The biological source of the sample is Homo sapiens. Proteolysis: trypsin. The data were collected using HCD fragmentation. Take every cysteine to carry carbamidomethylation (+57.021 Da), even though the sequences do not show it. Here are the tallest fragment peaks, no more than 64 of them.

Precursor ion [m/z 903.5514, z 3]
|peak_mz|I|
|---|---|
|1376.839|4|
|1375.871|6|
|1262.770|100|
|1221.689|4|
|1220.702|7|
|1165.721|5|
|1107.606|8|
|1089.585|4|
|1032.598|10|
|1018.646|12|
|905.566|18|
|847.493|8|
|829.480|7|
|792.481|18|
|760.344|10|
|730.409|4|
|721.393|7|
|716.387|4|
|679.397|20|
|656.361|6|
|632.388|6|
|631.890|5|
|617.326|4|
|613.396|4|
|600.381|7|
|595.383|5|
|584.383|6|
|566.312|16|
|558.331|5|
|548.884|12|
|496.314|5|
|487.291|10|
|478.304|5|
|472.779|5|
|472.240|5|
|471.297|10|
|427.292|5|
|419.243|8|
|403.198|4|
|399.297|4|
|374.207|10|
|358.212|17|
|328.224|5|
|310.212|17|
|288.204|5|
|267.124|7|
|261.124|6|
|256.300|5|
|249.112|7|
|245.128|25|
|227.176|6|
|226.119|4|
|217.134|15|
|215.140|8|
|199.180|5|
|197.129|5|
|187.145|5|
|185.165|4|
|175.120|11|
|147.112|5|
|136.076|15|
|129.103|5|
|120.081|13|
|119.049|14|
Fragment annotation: 175.120: y1 +R, 288.204: y2 +L, 419.243: y3 +M, 566.312: y4 +F, 679.397: y5 +I, 792.481: y6 +L, 905.566: y7 +L, 1018.646: y8 +I, 1165.721: y9 +F, 1262.770: y10 +P, 631.890: y10++, 215.140: b2 +LT, 328.224: b3 +L, 427.292: b4 +V, 613.396: b6 +SV, 847.493: b8 +YA, 1107.606: b10 +PY, 1220.702: b11 +L, 197.129: b2-H2O, 310.212: b3-H2O, 496.314: b5-H2O, 595.383: b6-H2O, 829.480: b8-H2O, 187.145: a2, 399.297: a4, 199.180: internal LL-CO, 217.134: internal PF-CO, 227.176: internal LL, 245.128: internal PF, 261.124: internal PY, 358.212: internal IPF, 374.207: internal PYL, 471.297: internal LIPF, 487.291: internal PYLL, 584.383: internal PFILL, 600.381: internal PYLLI, 120.081: Imm-F, 136.076: Imm-Y, 632.388: y10++ iso1
First choice: LTLVSVYAPYLLIPFILLIFMLR, very strong, 99%
Chemical formula: C137H218N26O28S; Share of listed intensity explained: 76%; Species: Homo sapiens; Neutral mass: 2707.632 Da; Stretches of unproven order: L1-T2, S5-V6, Y7-A8, P9-Y10